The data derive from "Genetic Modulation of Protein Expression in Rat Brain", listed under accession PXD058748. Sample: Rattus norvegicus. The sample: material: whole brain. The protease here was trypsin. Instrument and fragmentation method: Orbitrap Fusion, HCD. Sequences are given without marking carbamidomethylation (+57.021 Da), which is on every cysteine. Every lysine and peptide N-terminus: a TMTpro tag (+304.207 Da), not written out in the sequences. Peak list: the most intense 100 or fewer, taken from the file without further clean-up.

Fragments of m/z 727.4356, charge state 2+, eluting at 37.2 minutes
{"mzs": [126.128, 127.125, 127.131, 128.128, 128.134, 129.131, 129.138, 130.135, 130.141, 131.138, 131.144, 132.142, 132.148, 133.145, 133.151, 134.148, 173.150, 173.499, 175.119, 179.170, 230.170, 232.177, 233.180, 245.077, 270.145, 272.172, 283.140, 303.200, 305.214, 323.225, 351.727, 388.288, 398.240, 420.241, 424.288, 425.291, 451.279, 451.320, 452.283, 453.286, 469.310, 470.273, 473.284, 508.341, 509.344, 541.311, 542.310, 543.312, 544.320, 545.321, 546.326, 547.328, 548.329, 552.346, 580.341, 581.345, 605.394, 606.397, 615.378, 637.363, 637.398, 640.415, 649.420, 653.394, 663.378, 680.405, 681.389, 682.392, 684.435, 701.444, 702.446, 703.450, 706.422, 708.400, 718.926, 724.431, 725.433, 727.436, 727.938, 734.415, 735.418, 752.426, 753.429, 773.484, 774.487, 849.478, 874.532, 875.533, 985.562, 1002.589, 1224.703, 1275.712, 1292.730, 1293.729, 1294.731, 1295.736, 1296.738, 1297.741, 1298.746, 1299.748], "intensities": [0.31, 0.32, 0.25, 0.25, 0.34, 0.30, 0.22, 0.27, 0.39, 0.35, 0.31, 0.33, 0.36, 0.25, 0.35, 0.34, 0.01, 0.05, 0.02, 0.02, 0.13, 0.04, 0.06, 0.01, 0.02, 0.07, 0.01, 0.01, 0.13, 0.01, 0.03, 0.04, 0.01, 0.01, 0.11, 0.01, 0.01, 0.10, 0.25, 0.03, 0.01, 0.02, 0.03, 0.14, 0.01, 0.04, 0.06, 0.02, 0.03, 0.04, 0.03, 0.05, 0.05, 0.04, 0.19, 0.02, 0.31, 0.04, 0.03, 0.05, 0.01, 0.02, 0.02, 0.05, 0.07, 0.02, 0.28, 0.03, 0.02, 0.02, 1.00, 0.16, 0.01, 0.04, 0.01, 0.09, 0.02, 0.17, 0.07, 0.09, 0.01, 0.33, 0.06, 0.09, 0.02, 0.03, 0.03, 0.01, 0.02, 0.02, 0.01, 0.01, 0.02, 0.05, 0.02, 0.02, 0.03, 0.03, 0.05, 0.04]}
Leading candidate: FQTAPPGK (firm, 99%)
Mods: only the fixed ones | Chemical formula: C55[13C]14H110N12[15N]4O17 | Calculated monoisotopic mass: 1452.8586 Da | Precursor error: -1.3 ppm | Explained intensity: 87% | Bond coverage: 7 of 7 | Protein match: Mitochondrial carnitine/acylcarnitine carrier protein (Slc25a20, P97521) | Residues: 237-244 | Species: Rattus norvegicus | Observed mass: 1452.857 Da | Residues the ladder does not order: none
Peak assignments: reporter ion = 126.128, reporter ion = 127.125, reporter ion = 127.131, reporter ion = 128.128, reporter ion = 128.134, reporter ion = 129.131, reporter ion = 129.138, reporter ion = 130.135, reporter ion = 130.141, reporter ion = 131.138, reporter ion = 131.144, reporter ion = 132.142, reporter ion = 132.148, reporter ion = 133.145, reporter ion = 133.151, reporter ion = 134.148, int. TAP = 270.145, intact tag = 305.214, y4++ = 351.727, a1+ = 424.288, a1+ isotope = 425.291, y1+ = 451.320, b1+ = 452.283, b1+ isotope = 453.286, y2+ = 508.341, y2+ isotope = 509.344, a2+ = 552.346, b2+ = 580.341, b2+ isotope = 581.345, y3+ = 605.394, y3+ isotope = 606.397, a3+ = 653.394, b3-H2O+ = 663.378, b3+ = 681.389, b3+ isotope = 682.392, y4-H2O+ = 684.435, y4+ = 702.446, y4+ isotope = 703.450, p-NH3++ = 718.926, a4+ = 724.431, a4+ isotope = 725.433, p++ = 727.436, p++ isotope = 727.938, b4-H2O+ = 734.415, b4-H2O+ isotope = 735.418, b4+ = 752.426, b4+ isotope = 753.429, y5+ = 773.484, y5+ isotope = 774.487, b5+ = 849.478, y6+ = 874.532, y6+ isotope = 875.533, y7-NH3+ = 985.562, y7+ = 1002.589